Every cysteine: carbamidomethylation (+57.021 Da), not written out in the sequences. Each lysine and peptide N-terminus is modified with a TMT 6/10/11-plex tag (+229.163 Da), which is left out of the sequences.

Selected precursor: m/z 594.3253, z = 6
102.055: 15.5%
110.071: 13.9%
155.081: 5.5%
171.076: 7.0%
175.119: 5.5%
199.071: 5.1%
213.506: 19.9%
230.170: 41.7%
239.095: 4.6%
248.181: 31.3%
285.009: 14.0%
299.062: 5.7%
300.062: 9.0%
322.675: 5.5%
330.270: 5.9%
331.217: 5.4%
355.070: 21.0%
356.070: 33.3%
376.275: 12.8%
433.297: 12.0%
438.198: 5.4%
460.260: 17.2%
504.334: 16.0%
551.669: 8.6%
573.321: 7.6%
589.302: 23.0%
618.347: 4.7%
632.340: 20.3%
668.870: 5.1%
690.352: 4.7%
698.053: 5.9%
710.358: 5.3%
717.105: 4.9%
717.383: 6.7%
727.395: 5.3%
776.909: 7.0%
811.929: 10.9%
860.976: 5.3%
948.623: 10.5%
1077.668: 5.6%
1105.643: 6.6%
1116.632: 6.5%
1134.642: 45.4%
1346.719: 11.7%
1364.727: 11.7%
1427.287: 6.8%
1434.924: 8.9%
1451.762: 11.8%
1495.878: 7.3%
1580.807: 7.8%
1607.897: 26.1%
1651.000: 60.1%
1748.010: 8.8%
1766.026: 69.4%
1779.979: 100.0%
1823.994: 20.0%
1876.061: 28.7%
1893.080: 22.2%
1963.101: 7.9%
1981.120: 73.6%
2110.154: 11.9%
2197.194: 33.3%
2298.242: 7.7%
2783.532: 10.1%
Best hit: TEETSKETSESQDSEKENTKK, 99%
Elemental formula: C135[13C]20H259N32[15N]5O56 | Precursor mass error: +0.1 ppm | Cleavages seen: 15 of 20
Peak assignments: immonium E 102.055, whole tag 230.170, b1+ 331.217, y1+ 376.275, b2+ 460.260, b3+ 589.302, b7++ 632.340, b4+ 690.352, b9-H2O++ 717.383, y4+ 948.623, y5+ 1077.668, b6-H2O+ 1116.632, b6+ 1134.642, b8-H2O+ 1346.719, b8+ 1364.727, y17-H2O++ 1427.287, y6+ 1434.924, b9+ 1451.762, b10+ 1580.807, y8+ 1651.000, y9-H2O+ 1748.010, y9+ 1766.026, y10-H2O+ 1876.061, y11-H2O+ 1963.101, y11+ 1981.120, y12+ 2110.154, y13+ 2197.194, y14+ 2298.242

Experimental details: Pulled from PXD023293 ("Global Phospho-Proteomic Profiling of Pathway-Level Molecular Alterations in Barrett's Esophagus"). Material from Homo sapiens was analysed. The sample: material: esophageal biopsy; multiplexed: Barrett's esophagus, paired adjacent normal and non-Barrett's control biopsies. Digestion protease: trypsin. Instrument of acquisition: Q Exactive HF-X. The software merged each recognised isotope cluster into one peak at charge 1.